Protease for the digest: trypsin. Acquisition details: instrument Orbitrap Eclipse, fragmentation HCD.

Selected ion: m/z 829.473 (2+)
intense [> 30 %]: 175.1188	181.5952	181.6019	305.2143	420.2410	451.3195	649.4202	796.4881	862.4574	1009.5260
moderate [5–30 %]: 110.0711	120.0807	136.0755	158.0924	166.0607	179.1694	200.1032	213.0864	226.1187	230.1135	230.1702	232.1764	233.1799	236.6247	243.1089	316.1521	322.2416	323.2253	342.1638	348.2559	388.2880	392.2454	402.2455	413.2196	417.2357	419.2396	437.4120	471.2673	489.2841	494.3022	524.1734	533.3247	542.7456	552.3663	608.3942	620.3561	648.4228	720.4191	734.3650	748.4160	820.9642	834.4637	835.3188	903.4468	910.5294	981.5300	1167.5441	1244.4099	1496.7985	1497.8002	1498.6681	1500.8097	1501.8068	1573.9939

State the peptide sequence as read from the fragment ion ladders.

The uncharged mass of the precursor at m/z 829.473 (2+) is 1656.931 Da.

Stepping through the y ions from the C-terminus, beginning from water plus a proton (19.018):
y1 451.3195: +432.3017 = K(+304.21)
y2 552.3663: +101.0468 = T
y3 649.4202: +97.0539 = P
y4 796.4881: +147.0679 = F
y5 910.5294: +114.0413 = N
Remaining mass between the last y ion and MH+: 747.41 = a gap of unknown composition

b ladder (N-terminus first), start = proton (1.007):
b1 420.2410: +419.2337 = D with the terminal +304.21
b2 533.3247: +113.0837 = L/I
b3 620.3561: +87.0314 = S
b4 748.4160: +128.0599 = Q
b5 862.4574: +114.0414 = N
b6 1009.5260: +147.0686 = F
Remaining mass between the last b ion and MH+ - H2O: 630.40 = a gap of unknown composition

We match the spectrum to [TMTpro]-DISQNFPTK[TMTpro], calculated mass 1656.933 Da. The mass differences alone cannot distinguish L from I.

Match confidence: high, 99%
Marked peaks: {"451.3195": "y1", "552.3663": "y2", "649.4202": "y3", "796.4881": "y4", "910.5294": "y5", "420.2410": "b1", "533.3247": "b2", "620.3561": "b3", "748.4160": "b4", "862.4574": "b5", "1009.5260": "b6", "392.2454": "a1", "720.4191": "a4", "834.4637": "a5", "981.5300": "a6", "820.9642": "parent-NH3 2+", "243.1089": "int(QN)", "120.0807": "immonium F", "305.2143": "cleaved tag"}